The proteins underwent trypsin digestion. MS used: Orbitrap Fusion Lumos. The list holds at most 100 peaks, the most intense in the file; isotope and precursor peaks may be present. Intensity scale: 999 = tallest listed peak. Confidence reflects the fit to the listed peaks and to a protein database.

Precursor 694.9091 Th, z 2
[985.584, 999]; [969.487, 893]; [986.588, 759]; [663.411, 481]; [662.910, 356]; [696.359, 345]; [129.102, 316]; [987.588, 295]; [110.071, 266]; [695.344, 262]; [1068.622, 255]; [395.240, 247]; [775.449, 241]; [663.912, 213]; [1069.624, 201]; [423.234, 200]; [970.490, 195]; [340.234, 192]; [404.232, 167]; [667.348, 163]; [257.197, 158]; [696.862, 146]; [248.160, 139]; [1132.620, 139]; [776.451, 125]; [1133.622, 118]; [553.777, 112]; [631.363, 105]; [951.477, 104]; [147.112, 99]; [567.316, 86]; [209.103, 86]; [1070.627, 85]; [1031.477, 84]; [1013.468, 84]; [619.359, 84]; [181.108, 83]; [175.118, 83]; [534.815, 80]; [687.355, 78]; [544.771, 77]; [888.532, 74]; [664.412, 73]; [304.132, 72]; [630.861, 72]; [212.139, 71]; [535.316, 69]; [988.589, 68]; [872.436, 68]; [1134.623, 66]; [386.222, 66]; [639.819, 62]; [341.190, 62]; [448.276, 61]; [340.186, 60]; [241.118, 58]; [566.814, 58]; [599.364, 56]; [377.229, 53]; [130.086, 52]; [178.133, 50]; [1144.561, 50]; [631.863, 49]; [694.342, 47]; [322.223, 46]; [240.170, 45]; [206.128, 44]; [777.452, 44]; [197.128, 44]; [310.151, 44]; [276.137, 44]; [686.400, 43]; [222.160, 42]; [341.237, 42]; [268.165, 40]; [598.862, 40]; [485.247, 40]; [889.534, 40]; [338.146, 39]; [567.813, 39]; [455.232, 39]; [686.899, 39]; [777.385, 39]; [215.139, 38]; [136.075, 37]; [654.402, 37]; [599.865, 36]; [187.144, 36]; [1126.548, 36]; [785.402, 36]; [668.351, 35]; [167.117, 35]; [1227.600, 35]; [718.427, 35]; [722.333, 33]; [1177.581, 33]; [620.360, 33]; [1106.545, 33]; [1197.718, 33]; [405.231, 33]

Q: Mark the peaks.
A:
985.584 → y9
986.588 → y9 iso1
663.411 → parent-CH4SO++ iso1
662.910 → parent-CH4SO++
987.588 → y9 iso2
1068.622 → y10-CH4SO
775.449 → y7
663.912 → parent-CH4SO++ iso2
1069.624 → y10-CH4SO iso1
340.234 → b3-CH4SO
404.232 → b3
257.197 → b2
1132.620 → y10
776.451 → y7 iso1
1133.622 → y10 iso1
631.363 → y11++ iso1
1070.627 → y10-CH4SO iso2
619.359 → y5
175.118 → y1
534.815 → y10-CH4SO++
888.532 → y8
664.412 → parent-CH4SO++ iso3
630.861 → y11++
535.316 → y10-CH4SO++ iso1
988.589 → y9 iso3
1134.623 → y10 iso2
386.222 → b3-H2O
566.814 → y10++
599.364 → y11-CH4SO++ iso1
631.863 → y11++ iso2
240.170 → b2-NH3
777.452 → y7 iso2
686.400 → parent-NH3++
341.237 → b3-CH4SO iso1
268.165 → internal PIG
598.862 → y11-CH4SO++
889.534 → y8 iso1
686.899 → parent-NH3++ iso1
599.865 → y11-CH4SO++ iso2
718.427 → y6
620.360 → y5 iso1

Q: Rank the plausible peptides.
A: KKM(+15.99)PIGVMVTLR
Certainty: confident

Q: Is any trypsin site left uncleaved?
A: Cleavage was missed after K1 and K2, for a total of 2.

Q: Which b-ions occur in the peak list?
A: b2 and b3.